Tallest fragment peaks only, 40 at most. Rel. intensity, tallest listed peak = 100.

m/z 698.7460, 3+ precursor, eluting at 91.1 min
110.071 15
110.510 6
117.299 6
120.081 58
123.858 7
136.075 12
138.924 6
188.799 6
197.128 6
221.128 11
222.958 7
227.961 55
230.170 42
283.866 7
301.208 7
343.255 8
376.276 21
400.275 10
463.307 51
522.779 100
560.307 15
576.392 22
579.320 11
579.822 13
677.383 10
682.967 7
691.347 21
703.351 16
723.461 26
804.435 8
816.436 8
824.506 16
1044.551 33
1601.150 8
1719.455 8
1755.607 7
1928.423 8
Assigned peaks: 376.276 -> y_1; 463.307 -> y_2; 576.392 -> y_3; 723.461 -> y_4; 824.506 -> y_5; 1044.551 -> b_7; 522.779 -> b_7++; 579.320 -> b_8++; 677.383 -> b_10-H2O++; 120.081 -> imm. F; 230.170 -> whole tag; 579.822 -> b_8++ iso1
First choice: [+229.1629]-RIEEATDILTFLSK[+229.1629] (secure)
PTMs: a TMT 6/10/11-plex tag on the N-terminus and a TMT 6/10/11-plex tag on K14
Formula: C89[13C]8H162N20[15N]2O28
Theoretical neutral mass: 2093.2138 Da
Precursor error: +1.1 ppm
Bond coverage: 7 of 13
Source protein: Prolyl endopeptidase (Dmel\CG5355, Q9VKW5)
Position in protein: 734-747
Observed mass: 2093.216 Da
Stretches of unproven order: R1-D7

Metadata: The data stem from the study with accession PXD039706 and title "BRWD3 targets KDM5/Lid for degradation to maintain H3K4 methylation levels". Material from Drosophila melanogaster was analysed. Conditions of this sample: material: embryos; time: 18-24 h after egg laying; extract: anti-HA immunoprecipitation; mixed conditions: BRWD3-HA IP and Oregon-R control IP, 3 replicates each. Peptides were generated by digestion with trypsin. Fragment spectra were generated by HCD and measured on Orbitrap Fusion.